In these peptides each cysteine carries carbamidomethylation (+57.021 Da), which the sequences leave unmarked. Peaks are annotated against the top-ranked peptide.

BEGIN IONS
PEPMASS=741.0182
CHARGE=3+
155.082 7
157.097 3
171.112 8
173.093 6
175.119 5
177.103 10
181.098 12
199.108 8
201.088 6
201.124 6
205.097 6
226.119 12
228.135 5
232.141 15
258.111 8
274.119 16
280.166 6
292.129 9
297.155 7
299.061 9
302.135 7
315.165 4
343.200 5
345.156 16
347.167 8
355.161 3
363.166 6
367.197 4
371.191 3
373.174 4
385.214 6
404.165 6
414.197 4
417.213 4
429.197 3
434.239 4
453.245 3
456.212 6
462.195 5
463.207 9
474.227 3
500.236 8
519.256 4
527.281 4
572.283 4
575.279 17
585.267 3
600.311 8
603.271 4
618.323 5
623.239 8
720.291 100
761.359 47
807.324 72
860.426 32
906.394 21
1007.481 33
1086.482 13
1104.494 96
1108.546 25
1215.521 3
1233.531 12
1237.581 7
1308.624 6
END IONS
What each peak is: int VG at 157.097; int AV at 171.112; y(1)+ at 175.119; a(2)+ at 177.103; int PT-H2O at 181.098; int PT at 199.108; int TV at 201.124; b(2)+ at 205.097; int AVG at 228.135; b(3)-H2O+ at 274.119; b(3)+ at 292.129; int SAVG at 315.165; b(4)-H2O+ at 345.156; b(4)+ at 363.166; int AADI at 371.191; y(7)++ at 404.165; int ADIE at 429.197; y(4)+ at 463.207; b(6)+ at 519.256; b(7)-H2O+ at 600.311; b(7)+ at 618.323; y(5)+ at 623.239; y(6)+ at 720.291; y(7)+ at 807.324; y(8)+ at 906.394; y(10)-H2O+ at 1086.482; y(10)+ at 1104.494; y(11)-H2O+ at 1215.521; y(11)+ at 1233.531
Candidate: GFSAVGVAADIEPTVSPCGACR [secure, 99%]
PTMs: only the fixed ones
Precursor mass error: +1.1 ppm
Share of listed intensity explained: 59%
Cleavages seen: 13 of 21
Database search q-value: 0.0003
Organism: Verticillium dahliae
Observed mass: 2220.033 Da
Residues the ladder does not order: G1-F2, V5-G6, A8-I11, P13-T14, G19-C21

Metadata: In terms of species, the sample is from Verticillium dahliae JR2. Recorded for this sample: strain: JR2; material: mycelium; medium: simulated xylem medium; time: 2 days; extract: GFP pull-down eluate. Peptides were produced with trypsin as the protease. Instrument: Q Exactive HF. These are deconvoluted peaks, so an ion of higher charge, the precursor included, can appear at its 1+ m/z.